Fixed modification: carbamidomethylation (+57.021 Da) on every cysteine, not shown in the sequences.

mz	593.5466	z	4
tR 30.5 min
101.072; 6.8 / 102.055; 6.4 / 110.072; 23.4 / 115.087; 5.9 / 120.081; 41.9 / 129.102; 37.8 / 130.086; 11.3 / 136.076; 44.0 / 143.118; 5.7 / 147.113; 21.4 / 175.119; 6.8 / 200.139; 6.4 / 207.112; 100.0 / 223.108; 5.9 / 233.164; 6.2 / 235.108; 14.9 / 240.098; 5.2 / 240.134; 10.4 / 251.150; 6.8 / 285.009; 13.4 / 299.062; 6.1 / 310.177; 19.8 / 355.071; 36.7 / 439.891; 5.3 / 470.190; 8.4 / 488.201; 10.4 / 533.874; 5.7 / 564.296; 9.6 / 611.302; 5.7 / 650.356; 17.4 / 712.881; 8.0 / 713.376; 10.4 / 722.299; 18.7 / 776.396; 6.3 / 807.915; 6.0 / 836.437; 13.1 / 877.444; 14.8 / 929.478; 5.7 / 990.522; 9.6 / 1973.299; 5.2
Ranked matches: {"SFEKDDPQSPIHLTGFYVYK": 0.90}
Modified residues: none
Explained intensity: 70%
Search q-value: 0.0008
Source protein: 60S ribosomal protein L3 (H312_03065, A0A059EXY0)
Location: 31-50
Measured neutral mass: 2370.157 Da
Order taken from the database: S1-F2, E3-D6, P7-Q8, S9-I11, G15-V18
What each peak is:
101.072; 6.8 <imm(Q)> / 102.055; 6.4 <imm(E)> / 110.072; 23.4 <imm(H)> / 115.087; 5.9 <none> / 120.081; 41.9 <imm(F)> / 129.102; 37.8 <y1-H2O> / 130.086; 11.3 <y1-NH3> / 136.076; 44.0 <imm(Y)> / 143.118; 5.7 <none> / 147.113; 21.4 <y1> / 175.119; 6.8 <none> / 200.139; 6.4 <none> / 207.112; 100.0 <a2> / 223.108; 5.9 <none> / 233.164; 6.2 <none> / 235.108; 14.9 <b2> / 240.098; 5.2 <none> / 240.134; 10.4 <none> / 251.150; 6.8 <IH internal> / 285.009; 13.4 <none> / 299.062; 6.1 <none> / 310.177; 19.8 <y2> / 355.071; 36.7 <none> / 439.891; 5.3 <none> / 470.190; 8.4 <none> / 488.201; 10.4 <EKDD internal> / 533.874; 5.7 <none> / 564.296; 9.6 <y9^2+> / 611.302; 5.7 <none> / 650.356; 17.4 <none> / 712.881; 8.0 <y12^2+> / 713.376; 10.4 <y12^2+ isotope> / 722.299; 18.7 <b6> / 776.396; 6.3 <y6> / 807.915; 6.0 <none> / 836.437; 13.1 <none> / 877.444; 14.8 <y7> / 929.478; 5.7 <none> / 990.522; 9.6 <y8> / 1973.299; 5.2 <none>

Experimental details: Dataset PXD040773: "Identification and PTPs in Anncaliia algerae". Sample origin: Anncaliia algerae. Sample details: material: purified polar tubes from germinated spores; extract: total extract: 2.5% SDS with 100 mM DTT. Proteolysis: trypsin. These are HCD spectra acquired on Q Exactive HF.